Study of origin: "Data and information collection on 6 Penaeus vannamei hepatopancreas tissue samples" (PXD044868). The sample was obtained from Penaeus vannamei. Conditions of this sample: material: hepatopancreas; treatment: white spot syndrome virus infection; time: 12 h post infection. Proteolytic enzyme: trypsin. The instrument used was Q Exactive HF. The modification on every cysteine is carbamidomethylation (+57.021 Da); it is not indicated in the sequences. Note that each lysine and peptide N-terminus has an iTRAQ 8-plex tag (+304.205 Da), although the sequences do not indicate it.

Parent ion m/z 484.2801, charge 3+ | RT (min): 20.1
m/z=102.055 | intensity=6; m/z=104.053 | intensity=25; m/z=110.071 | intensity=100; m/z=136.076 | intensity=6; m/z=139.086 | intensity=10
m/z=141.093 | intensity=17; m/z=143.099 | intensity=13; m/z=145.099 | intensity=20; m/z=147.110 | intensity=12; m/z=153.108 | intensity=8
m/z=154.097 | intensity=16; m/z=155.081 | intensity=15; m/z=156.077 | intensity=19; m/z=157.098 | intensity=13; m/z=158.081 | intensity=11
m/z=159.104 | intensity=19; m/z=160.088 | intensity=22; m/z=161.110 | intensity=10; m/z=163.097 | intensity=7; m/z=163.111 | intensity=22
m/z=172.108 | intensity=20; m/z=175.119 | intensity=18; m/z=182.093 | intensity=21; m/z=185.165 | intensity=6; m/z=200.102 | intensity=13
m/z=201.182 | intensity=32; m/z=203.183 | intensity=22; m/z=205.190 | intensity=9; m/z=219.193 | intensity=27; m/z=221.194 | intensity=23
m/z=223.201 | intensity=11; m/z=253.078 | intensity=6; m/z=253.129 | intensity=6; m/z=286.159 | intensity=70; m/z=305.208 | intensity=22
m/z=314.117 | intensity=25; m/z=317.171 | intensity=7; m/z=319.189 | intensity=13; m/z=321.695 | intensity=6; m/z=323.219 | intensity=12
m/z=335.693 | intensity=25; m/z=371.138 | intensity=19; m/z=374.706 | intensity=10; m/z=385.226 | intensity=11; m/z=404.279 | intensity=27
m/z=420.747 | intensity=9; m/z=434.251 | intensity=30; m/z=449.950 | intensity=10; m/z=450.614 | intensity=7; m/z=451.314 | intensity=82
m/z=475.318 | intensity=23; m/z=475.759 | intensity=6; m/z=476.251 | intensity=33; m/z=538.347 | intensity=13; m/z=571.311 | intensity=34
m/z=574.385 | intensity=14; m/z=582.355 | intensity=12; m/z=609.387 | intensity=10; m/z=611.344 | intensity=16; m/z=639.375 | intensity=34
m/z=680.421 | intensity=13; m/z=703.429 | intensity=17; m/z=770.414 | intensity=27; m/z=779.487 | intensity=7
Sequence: VAVEHCK, almost certain, 99%
Chemical formula: C49[13C]14H107N17[15N]2O17S
Calculated mass: 1449.8223 Da
Precursor mass error: -2.7 ppm
Share of listed intensity explained: 25%
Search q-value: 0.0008
Taxon: Penaeus vannamei
Observed mass: 1449.818 Da
Assigned peaks:
m/z=102.055 | intensity=6 | assignment=Imm-E; m/z=104.053 | intensity=25 | assignment=unassigned; m/z=110.071 | intensity=100 | assignment=Imm-H; m/z=136.076 | intensity=6 | assignment=unassigned; m/z=139.086 | intensity=10 | assignment=unassigned
m/z=141.093 | intensity=17 | assignment=unassigned; m/z=143.099 | intensity=13 | assignment=unassigned; m/z=145.099 | intensity=20 | assignment=unassigned; m/z=147.110 | intensity=12 | assignment=unassigned; m/z=153.108 | intensity=8 | assignment=unassigned
m/z=154.097 | intensity=16 | assignment=unassigned; m/z=155.081 | intensity=15 | assignment=unassigned; m/z=156.077 | intensity=19 | assignment=unassigned; m/z=157.098 | intensity=13 | assignment=unassigned; m/z=158.081 | intensity=11 | assignment=unassigned
m/z=159.104 | intensity=19 | assignment=unassigned; m/z=160.088 | intensity=22 | assignment=unassigned; m/z=161.110 | intensity=10 | assignment=unassigned; m/z=163.097 | intensity=7 | assignment=unassigned; m/z=163.111 | intensity=22 | assignment=unassigned
m/z=172.108 | intensity=20 | assignment=unassigned; m/z=175.119 | intensity=18 | assignment=unassigned; m/z=182.093 | intensity=21 | assignment=unassigned; m/z=185.165 | intensity=6 | assignment=unassigned; m/z=200.102 | intensity=13 | assignment=unassigned
m/z=201.182 | intensity=32 | assignment=unassigned; m/z=203.183 | intensity=22 | assignment=unassigned; m/z=205.190 | intensity=9 | assignment=unassigned; m/z=219.193 | intensity=27 | assignment=unassigned; m/z=221.194 | intensity=23 | assignment=unassigned
m/z=223.201 | intensity=11 | assignment=unassigned; m/z=253.078 | intensity=6 | assignment=unassigned; m/z=253.129 | intensity=6 | assignment=unassigned; m/z=286.159 | intensity=70 | assignment=unassigned; m/z=305.208 | intensity=22 | assignment=unassigned
m/z=314.117 | intensity=25 | assignment=unassigned; m/z=317.171 | intensity=7 | assignment=unassigned; m/z=319.189 | intensity=13 | assignment=unassigned; m/z=321.695 | intensity=6 | assignment=unassigned; m/z=323.219 | intensity=12 | assignment=unassigned
m/z=335.693 | intensity=25 | assignment=unassigned; m/z=371.138 | intensity=19 | assignment=unassigned; m/z=374.706 | intensity=10 | assignment=y3++; m/z=385.226 | intensity=11 | assignment=unassigned; m/z=404.279 | intensity=27 | assignment=b1
m/z=420.747 | intensity=9 | assignment=b5++; m/z=434.251 | intensity=30 | assignment=unassigned; m/z=449.950 | intensity=10 | assignment=unassigned; m/z=450.614 | intensity=7 | assignment=unassigned; m/z=451.314 | intensity=82 | assignment=y1
m/z=475.318 | intensity=23 | assignment=b2; m/z=475.759 | intensity=6 | assignment=unassigned; m/z=476.251 | intensity=33 | assignment=unassigned; m/z=538.347 | intensity=13 | assignment=unassigned; m/z=571.311 | intensity=34 | assignment=unassigned
m/z=574.385 | intensity=14 | assignment=b3; m/z=582.355 | intensity=12 | assignment=unassigned; m/z=609.387 | intensity=10 | assignment=unassigned; m/z=611.344 | intensity=16 | assignment=y2; m/z=639.375 | intensity=34 | assignment=unassigned
m/z=680.421 | intensity=13 | assignment=unassigned; m/z=703.429 | intensity=17 | assignment=b4; m/z=770.414 | intensity=27 | assignment=unassigned; m/z=779.487 | intensity=7 | assignment=unassigned